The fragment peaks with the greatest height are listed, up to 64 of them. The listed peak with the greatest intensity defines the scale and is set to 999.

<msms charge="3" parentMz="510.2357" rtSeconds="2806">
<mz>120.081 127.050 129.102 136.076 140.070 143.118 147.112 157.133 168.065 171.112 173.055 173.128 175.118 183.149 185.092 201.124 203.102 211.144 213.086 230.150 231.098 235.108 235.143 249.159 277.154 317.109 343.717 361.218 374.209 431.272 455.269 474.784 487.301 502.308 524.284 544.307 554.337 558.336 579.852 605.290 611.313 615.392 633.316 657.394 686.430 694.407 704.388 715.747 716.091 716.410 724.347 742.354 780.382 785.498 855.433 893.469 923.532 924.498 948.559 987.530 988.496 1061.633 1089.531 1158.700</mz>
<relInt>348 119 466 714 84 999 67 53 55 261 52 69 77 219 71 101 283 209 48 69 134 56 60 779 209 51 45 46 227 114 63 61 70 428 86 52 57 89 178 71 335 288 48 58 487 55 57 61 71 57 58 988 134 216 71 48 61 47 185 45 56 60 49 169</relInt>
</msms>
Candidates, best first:
1. GDFSNDIFDNKEK - fairly high, 90%
Calculated monoisotopic mass: 1527.6842 Da
Matched intensity: 11%
Protein: Interferon-induced, double-stranded RNA-activated protein kinase (Eif2ak2, Q03963)
Protein positions: 464-476
Taxon: Mus musculus
Measured neutral mass: 1527.685 Da
Residues whose order the peaks leave open: G1-D2, S4-D6, D9-E12
What each peak is:
- 147.112: y1+ +K
- 633.316: y5+
- 780.382: y6+ +F
- 893.469: y7+ +I
- 605.290: y10++ +SND
- 173.055: b2+ +GD
- 129.102: y1-H2O+
- 120.081: imm(F)
Probably mixed in: YIMSYVSR [z=2] - y1+ 175.118, b2+ 277.154, y3+ 361.218, y4+ 524.284, y5+ 611.313, y6+ 742.354, y7+ 855.433

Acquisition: Source organism: Mus musculus. The sample: strain: NRAS-mutated mouse melanoma cells; material: cultured melanoma cells; medium: HAM F-12 with 10% fetal bovine serum; extract: anti-ARAF immunoprecipitation, on-bead tryptic digest. Digestion: trypsin. Measured on Q Exactive HF-X (HCD).